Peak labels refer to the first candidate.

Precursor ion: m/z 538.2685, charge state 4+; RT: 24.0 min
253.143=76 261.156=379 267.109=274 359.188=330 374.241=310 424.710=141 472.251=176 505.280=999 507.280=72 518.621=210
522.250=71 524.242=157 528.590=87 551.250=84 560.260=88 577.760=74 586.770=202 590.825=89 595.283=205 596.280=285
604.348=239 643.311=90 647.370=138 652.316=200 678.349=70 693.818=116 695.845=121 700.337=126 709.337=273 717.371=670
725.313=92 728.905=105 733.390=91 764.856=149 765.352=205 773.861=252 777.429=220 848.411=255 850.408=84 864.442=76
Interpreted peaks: [(261.156, "y_2 +NK"), (374.241, "y_3 +L"), (505.280, "y_4 +M"), (253.143, "y_4++"), (604.348, "y_5 +V"), (733.390, "y_6 +E"), (267.109, "b_2 +EH"), (725.313, "b_6"), (560.260, "b_10++"), (652.316, "b_12++ +AL"), (709.337, "b_13++ +N"), (773.861, "b_14++ +E"), (472.251, "y_8-NH3++"), (507.280, "y_9-H2O++"), (551.250, "b_10-H2O++"), (586.770, "b_11-H2O++"), (643.311, "b_12-H2O++"), (700.337, "b_13-H2O++"), (764.856, "b_14-H2O++"), (765.352, "b_14-NH3++")]
Top hit: EHTEIDVGHTALNEVMLNK - almost certain
Mods: none; Formula: C91H148N26O32S; Mass error: -1.1 ppm; Explained intensity: 56%; Bonds covered: 9 of 18; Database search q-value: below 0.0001; Species: Myxococcus xanthus; Neutral mass: 2149.045 Da; Order not shown by the fragments: E1-H2, T3-D6, V7-T10, A11-L12, N18-K19

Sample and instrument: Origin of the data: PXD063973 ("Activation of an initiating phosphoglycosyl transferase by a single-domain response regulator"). This one is from Myxococcus xanthus DK 1622. Recorded for this sample: strain: DK1622 background; material: cells. Proteolysis: trypsin. Instrument used: Orbitrap Exploris 480. Fragmentation used: HCD.